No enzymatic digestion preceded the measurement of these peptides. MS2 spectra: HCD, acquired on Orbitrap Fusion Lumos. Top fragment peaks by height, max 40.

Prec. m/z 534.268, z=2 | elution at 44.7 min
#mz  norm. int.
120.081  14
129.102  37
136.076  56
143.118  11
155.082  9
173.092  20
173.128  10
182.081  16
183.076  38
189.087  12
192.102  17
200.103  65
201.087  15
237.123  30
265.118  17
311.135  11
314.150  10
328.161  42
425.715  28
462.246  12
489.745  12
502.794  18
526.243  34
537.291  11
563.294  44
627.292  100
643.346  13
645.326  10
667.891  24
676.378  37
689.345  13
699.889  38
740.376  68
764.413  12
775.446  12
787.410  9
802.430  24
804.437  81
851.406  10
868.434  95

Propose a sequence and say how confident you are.
AQQITGM[Oxidation]RF
Match probability: 0.99

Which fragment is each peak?
| m/z | ion |
|---|---|
| 120.081 | imm. F |
| 183.076 | b2-NH3 |
| 200.103 | b2 |
| 311.135 | b3-NH3 |
| 314.150 | y5^2 |
| 328.161 | b3 |
| 425.715 | y7-H2O^2 |
| 462.246 | y4-CH4SO |
| 489.745 | y8-H2O^2 |
| 526.243 | y4 |
| 563.294 | y5-CH4SO |
| 627.292 | y5 |
| 676.378 | y6-CH4SO |
| 740.376 | y6 |
| 804.437 | y7-CH4SO |
| 851.406 | y7-NH3 |
| 868.434 | y7 |

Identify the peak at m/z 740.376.
m/z 740.376 is due to y6, that is, the last 6 residues (ITGMRF), charge 1+.

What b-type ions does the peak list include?
b2 and b3.

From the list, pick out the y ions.
y4, y5, y6 and y7.

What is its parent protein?
Ras-related protein Rab-12 (RAB12, Q6IQ22), residues 174 to 182.